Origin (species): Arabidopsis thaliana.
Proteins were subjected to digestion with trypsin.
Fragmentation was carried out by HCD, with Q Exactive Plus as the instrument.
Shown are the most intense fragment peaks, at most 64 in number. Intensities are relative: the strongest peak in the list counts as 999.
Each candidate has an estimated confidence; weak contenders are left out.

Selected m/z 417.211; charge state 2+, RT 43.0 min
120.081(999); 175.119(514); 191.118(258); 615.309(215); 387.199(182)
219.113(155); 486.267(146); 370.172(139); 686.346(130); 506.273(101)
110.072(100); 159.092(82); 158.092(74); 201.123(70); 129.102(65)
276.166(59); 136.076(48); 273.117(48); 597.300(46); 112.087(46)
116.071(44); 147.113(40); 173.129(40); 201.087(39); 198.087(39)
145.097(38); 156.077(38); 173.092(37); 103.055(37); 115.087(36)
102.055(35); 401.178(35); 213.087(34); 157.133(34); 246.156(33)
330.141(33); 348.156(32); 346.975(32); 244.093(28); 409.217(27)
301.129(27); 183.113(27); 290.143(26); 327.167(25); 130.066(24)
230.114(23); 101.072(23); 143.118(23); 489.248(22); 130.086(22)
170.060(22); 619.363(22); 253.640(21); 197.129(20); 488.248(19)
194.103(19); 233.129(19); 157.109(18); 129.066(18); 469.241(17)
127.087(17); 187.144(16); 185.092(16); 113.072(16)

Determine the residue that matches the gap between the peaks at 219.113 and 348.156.
The peaks are 129.043 apart, matching glutamate (E) with residue mass 129.043.

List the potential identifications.
FAEVPDR
Probability: 99%

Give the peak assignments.
y_1 175.119
y_2 290.143
y_3 387.199
y_4 486.267
y_5 615.309
y_6 686.346
b_2 219.113
b_3 348.156
y_1-H2O 157.109
y_1-NH3 158.092
y_2-NH3 273.117
y_3-NH3 370.172
y_4-NH3 469.241
y_5-H2O 597.300
a_2 191.118
internal AE-CO 173.092
internal PD-CO 185.092
internal VP 197.129
internal AE 201.087
internal PD 213.087
immonium E 102.055
immonium R-NH3 112.087
immonium F 120.081

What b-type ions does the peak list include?
b2 and b3.